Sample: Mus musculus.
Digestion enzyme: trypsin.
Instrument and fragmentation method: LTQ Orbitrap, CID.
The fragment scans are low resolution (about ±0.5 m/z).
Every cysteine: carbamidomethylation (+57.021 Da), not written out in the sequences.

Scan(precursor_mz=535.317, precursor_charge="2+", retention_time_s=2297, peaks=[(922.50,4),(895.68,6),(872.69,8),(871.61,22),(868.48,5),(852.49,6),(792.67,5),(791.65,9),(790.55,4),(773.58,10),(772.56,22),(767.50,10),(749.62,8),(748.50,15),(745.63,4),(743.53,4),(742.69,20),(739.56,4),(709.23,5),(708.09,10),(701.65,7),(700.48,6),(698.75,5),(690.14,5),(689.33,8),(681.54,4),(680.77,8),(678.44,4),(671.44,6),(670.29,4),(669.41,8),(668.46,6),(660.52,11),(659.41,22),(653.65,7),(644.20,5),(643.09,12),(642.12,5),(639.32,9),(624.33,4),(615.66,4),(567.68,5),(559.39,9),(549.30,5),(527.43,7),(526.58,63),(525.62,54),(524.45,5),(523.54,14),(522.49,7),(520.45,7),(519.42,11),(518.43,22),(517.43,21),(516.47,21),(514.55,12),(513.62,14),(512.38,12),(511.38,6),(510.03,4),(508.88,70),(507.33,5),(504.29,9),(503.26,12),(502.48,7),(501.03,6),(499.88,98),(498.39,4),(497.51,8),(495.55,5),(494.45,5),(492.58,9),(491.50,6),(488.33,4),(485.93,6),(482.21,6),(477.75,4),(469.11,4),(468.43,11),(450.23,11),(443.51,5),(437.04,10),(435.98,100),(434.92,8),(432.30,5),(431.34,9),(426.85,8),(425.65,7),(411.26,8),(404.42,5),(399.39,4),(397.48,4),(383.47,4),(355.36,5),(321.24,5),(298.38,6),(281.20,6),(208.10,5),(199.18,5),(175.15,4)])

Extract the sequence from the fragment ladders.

Neutral precursor mass: 1068.619 Da, from m/z 535.317 at charge 2+.

y ladder (C-terminus first), start = water + proton (19.018):
y1 175.15: +156.13 = R
y3 431.34: +256.19 = a gap consistent with K/Q + K/Q
y5 659.41: +228.07 = a mass that would fit D + L/I, or E + V, or M + P, or N + N
y6 772.56: +113.15 = L/I
y7 871.61: +99.05 = V
Taking the last y ion from MH+ leaves 198.02 = a mass that would fit P + T, or V + V

b ions in order from the N-terminus, measured from a proton (1.007):
b2 199.18: +198.17 = a mass that would fit P + T, or V + V
b3 298.38: +99.20 = V
b4 411.26: +112.88 = L/I
b6 639.32: +228.06 = a mass that would fit D + L/I, or E + V, or M + P, or N + N
b7 767.50: +128.18 = K/Q
b8 895.68: +128.18 = K/Q
MH+ - H2O - last b ion: 155.94 = R

The steps fix {198.17}VL{228.06}(K/Q)(K/Q)R, where a mass stands for residues that they leave open. L is written for L/I.

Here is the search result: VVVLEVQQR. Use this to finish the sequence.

Gap 198.17 -> VV (198.137)
Gap 228.06 -> EV (228.111)
Its calculated mass is 1068.629 Da, and the precursor gives 1068.619.

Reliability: 90%
Peak labels: 175.15: y1, 199.18: b2, 298.38: b3, 411.26: b4, 431.34: y3, 512.38: a5 or y4-H2O, 522.49: b5-H2O, 526.58: precursor-H2O²⁺, 639.32: b6, 659.41: y5, 660.52: y5 isotope, 767.50: b7, 772.56: y6, 773.58: y6 isotope, 871.61: y7, 872.69: y7 isotope, 895.68: b8